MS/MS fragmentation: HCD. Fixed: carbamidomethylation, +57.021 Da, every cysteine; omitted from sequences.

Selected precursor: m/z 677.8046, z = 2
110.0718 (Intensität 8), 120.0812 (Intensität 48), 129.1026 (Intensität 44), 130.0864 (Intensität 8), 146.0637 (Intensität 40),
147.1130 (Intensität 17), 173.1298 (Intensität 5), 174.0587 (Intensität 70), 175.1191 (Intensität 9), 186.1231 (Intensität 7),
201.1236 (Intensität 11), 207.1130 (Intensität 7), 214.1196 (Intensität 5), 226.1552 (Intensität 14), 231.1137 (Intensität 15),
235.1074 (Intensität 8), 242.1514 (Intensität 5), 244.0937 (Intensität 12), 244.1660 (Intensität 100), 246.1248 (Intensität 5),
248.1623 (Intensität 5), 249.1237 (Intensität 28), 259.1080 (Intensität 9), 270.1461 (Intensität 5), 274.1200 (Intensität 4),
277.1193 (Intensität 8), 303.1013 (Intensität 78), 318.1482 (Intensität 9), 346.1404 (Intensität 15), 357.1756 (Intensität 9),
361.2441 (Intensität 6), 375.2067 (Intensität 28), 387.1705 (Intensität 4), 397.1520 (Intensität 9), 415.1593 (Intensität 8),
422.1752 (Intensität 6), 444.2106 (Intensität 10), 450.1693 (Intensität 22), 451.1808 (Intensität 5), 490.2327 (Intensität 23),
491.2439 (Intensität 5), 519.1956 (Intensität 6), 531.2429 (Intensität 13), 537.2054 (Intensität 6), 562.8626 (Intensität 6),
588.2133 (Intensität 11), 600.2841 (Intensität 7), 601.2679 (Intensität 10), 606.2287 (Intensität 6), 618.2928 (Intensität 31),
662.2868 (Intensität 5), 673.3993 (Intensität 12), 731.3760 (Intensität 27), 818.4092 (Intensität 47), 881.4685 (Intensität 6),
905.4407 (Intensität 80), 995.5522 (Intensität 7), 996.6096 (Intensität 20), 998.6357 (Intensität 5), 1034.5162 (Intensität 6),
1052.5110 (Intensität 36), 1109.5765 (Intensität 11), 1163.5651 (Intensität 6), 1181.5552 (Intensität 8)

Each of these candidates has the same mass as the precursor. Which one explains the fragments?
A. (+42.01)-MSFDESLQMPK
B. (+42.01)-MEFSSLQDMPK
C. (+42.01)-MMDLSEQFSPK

Pick B, (+42.01)-MEFSSLQDMPK.

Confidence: 0.99
Assignments: 244.1660 (y2); 905.4407 (y8); 303.1013 (b2); 174.0587 (b1); 120.0812 (imm(F)); 818.4092 (y7); 129.1026 (y1-18); 146.0637 (a1); 1052.5110 (y9); 618.2928 (y5); 375.2067 (y3); 249.1237 (int(EF-28)); 731.3760 (y6); 490.2327 (y4); 450.1693 (b3); 147.1130 (y1); 226.1552 (y2-18); 244.0937 (int(QD)); 201.1236 (int(SL)); 444.2106 (int(SLQD)); 601.2679 (y5-17); 357.1756 (int(LQD)); 259.1080 (int(EF-18)); 1181.5552 (y10); 277.1193 (int(EF)); 130.0864 (y1-17); 235.1074 (int(FS)); 600.2841 (y5-18); 207.1130 (int(FS-28)); 422.1752 (a3); 537.2054 (b4); 606.2287 (b5-18); 519.1956 (b4-18); 242.1514 (int(LQ)); 451.1808 (int(EFSS)); 173.1298 (int(SL-28))